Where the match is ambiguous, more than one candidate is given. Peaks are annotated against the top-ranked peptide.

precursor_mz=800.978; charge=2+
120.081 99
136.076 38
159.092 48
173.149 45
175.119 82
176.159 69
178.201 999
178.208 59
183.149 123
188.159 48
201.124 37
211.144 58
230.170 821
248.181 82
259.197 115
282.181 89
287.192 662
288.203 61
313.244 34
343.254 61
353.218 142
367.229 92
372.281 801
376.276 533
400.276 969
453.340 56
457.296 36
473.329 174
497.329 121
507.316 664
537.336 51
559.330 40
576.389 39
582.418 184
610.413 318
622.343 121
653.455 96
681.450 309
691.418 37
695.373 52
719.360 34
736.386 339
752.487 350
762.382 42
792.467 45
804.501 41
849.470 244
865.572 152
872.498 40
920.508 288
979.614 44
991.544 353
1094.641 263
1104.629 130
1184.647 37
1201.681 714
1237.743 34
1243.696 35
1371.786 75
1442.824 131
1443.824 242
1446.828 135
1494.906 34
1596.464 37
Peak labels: 183.149 (int(LP-CO)), 211.144 (int(LP)), 230.170 (cleaved tag), 259.197 (a1), 282.181 (int(PIA)), 287.192 (b1), 353.218 (int(PIAA)), 372.281 (a2), 376.276 (y1), 400.276 (b2), 497.329 (b3), 507.316 (y2), 582.418 (a4), 610.413 (b4), 622.343 (y3), 653.455 (a5), 681.450 (b5), 719.360 (y4-NH3), 736.386 (y4), 752.487 (b6), 792.467 (precursor-NH3^2), 849.470 (y5), 865.572 (b7), 920.508 (y6), 979.614 (b8), 991.544 (y7), 1094.641 (b9), 1104.629 (y8), 1184.647 (y9-NH3), 1201.681 (y9)
Top candidate: (+229.16)-GLPIAAINDMK(+229.16) (very high)
Modifications: a TMT 6/10/11-plex tag on the N-terminus and a TMT 6/10/11-plex tag on K11
Elemental formula: C66[13C]8H127N15[15N]2O19S
Monoisotopic mass: 1599.9424 Da
Protein: Mitochondrial pyruvate carrier 1 (Mpc1, P63030)
Location: 35-45
Taxon: Mus musculus
Cleavage: one end was not made by the enzyme
Residues the ladder does not order: none

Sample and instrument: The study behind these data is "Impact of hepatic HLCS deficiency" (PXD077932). Origin (species): Mus musculus. Sample conditions: run type: fraction series; material: liver; genotype: Hlcs floxed; time: 24 h fasted; tmt mix: eGFP-injected control and iCre-injected Hlcs liver knockout; fraction: 11. The peptides result from digestion with trypsin. The instrument in this experiment was Orbitrap Fusion Lumos; ions were fragmented by HCD.